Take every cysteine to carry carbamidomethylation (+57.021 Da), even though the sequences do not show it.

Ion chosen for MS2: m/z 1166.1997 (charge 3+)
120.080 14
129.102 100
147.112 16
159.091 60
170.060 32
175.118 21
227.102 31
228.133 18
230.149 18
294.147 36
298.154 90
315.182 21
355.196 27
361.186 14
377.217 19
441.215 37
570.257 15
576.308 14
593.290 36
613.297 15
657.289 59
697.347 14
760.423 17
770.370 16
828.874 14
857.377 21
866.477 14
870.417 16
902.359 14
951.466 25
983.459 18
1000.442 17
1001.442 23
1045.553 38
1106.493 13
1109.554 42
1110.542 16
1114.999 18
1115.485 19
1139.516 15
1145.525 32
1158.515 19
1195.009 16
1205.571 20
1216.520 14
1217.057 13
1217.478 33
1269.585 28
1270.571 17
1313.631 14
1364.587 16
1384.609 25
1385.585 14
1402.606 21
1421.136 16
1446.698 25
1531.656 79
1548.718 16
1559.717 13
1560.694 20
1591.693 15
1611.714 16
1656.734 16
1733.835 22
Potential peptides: {"WKGFSEEHNTWEPEKNLDCPELISEFM[Oxidation]K": "99%"}
Modifications: oxidation on M27 | Molecular formula: C156H226N38O50S2 | Monoisotopic mass: 3495.5751 Da | Mass error: +0.6 ppm | Intensity explained: 66% | Backbone bonds with an ion: 18 of 27 | Species: Homo sapiens | Order not fixed by the main ion series: W1-K2, G3-H8, P13-E14, P20-L22
Peak annotations: {"129.102": "y1-H2O", "298.154": "b2-NH3", "1531.656": "b12", "159.091": "immonium W", "657.289": "y5", "1109.554": "y9", "1045.553": "y9-CH4SO", "441.215": "y3", "593.290": "y5-CH4SO", "294.147": "y2", "227.102": "int. EP", "1269.585": "y10", "355.196": "int. PEK", "1384.609": "y11", "951.466": "y16-CH4SO 2+", "1001.442": "b8", "315.182": "b2", "1402.606": "b11", "1115.485": "b9", "377.217": "y3-CH4SO", "983.459": "y16 2+", "230.149": "y2-CH4SO", "228.133": "int. NL", "1000.442": "b16 2+", "870.417": "y14 2+", "147.112": "y1", "770.370": "y6", "1611.714": "y13", "570.257": "y4", "1591.693": "y26 2+", "1216.520": "b10", "697.347": "int. PEKNLD", "120.080": "immonium F", "1385.585": "b11-NH3"}

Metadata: Sample source (organism): Homo sapiens. The sample: clinical group: histologically normal; time: fetal; material: testis; extract: basic reversed-phase peptide fractionation; method: basic reversed-phase fractionation, LTQ Orbitrap Elite; fraction: 10. Protease used: trypsin. The fragmentation method was HCD.